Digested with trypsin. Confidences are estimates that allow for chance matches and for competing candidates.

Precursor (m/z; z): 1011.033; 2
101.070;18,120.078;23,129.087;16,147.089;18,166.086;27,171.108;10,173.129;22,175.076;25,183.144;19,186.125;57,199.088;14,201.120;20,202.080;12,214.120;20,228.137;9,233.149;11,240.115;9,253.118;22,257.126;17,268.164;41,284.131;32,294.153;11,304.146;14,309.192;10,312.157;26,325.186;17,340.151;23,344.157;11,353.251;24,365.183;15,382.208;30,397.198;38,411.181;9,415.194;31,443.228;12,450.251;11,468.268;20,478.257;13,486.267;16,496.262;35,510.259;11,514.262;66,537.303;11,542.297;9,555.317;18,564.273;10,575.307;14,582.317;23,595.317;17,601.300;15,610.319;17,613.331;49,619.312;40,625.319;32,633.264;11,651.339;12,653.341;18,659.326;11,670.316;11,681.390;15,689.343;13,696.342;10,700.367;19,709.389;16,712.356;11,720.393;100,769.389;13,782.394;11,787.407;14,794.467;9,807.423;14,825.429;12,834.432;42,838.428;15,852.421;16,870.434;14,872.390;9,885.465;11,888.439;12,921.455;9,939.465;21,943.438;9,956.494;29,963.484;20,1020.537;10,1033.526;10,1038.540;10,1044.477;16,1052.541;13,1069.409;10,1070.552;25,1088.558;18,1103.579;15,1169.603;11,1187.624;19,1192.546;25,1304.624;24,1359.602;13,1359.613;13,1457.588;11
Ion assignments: 101.070: imm Q, 120.078: imm F, 166.086: y1, 253.118: y2, 268.164: int PLG, 325.186: int NPL, 340.151: y3, 344.157: int SQQ, 382.208: int NPLG, 415.194: b4, 443.228: int SQQV, 486.267: a5, 510.259: y5, 514.262: b5, 555.317: int PLGISS, 595.317: b6-18, 613.331: b6, 700.367: b7, 720.393: y7, 769.389: b8-18, 834.432: y8, 870.434: b9-18, 888.439: b9, 1070.552: b11-18, 1088.558: b11, 1169.603: b12-18, 1187.624: b12
Possible sequences:
1. ASQQVVSSTSLVNPLGISSF 0.99
Modifications: none
Chemical formula: C88H145N23O31
Bond coverage: 12 of 19
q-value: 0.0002
Neutral mass: 2020.051 Da
Specificity: one end was not made by the enzyme